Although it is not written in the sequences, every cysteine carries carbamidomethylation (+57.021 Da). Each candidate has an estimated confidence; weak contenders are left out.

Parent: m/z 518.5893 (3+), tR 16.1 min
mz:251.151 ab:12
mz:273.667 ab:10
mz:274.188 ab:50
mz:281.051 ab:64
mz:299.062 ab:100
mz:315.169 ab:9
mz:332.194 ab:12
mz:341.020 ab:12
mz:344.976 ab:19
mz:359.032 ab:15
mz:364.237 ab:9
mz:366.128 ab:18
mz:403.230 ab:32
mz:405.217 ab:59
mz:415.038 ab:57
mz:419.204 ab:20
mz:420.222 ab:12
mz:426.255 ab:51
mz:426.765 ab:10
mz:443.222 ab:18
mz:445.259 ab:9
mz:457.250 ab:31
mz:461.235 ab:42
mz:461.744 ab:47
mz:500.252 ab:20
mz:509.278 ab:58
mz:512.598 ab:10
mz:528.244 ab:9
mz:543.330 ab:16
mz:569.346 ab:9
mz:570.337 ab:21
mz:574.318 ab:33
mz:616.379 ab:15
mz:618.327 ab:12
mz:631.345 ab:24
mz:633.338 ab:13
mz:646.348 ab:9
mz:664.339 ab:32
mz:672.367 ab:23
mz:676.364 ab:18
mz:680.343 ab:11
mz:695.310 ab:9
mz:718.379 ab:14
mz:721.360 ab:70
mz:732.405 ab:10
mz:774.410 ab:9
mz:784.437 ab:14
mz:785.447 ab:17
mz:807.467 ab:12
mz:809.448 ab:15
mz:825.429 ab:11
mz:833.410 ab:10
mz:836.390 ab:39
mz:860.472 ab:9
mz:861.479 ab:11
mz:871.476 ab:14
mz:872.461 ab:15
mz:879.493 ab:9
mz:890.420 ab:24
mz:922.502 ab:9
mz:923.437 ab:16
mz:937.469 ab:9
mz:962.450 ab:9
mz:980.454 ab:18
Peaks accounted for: {"274.188": "y2", "403.230": "y3", "443.222": "b5-H2O", "461.235": "b5", "500.252": "y4-NH3", "574.318": "b6", "631.345": "b7", "664.339": "y5", "718.379": "b8", "721.360": "y6", "833.410": "b9", "836.390": "y7", "890.420": "b10", "923.437": "y8", "962.450": "y9-H2O", "980.454": "y9"}
ID: KSASSLGSDGFNEVR
Posterior probability: 99%
PTMs: none
Precursor error: -1.3 ppm
Share of listed intensity explained: 32%
Bond coverage: 8 of 14
Protein match: Rhs element Vgr family protein (MXAN_5573, Q1D0W1)
Species: Myxococcus xanthus
Order taken from the database: K1-S5, F11-N12, V14-R15
Likely co-fragmented peptide: RFDTLVQR/2 at m/z 517.79, with b3 419.204, y5 616.379, b5 633.338, b6 732.405

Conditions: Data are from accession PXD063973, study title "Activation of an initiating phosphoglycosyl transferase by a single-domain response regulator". Sample species: Myxococcus xanthus DK 1622. Cells grown exponentially in 1% CTT broth; whole-cell SLS lysis, trypsin digest and DIA, or biotin labelling, streptavidin pull-down and on-bead digest with DDA; nanoLC C18, Orbitrap Exploris 480, HCD. Sample conditions: strain: DK1622 background; material: cells. Proteolysis was carried out with trypsin. Instrument = Orbitrap Exploris 480; fragmentation = HCD.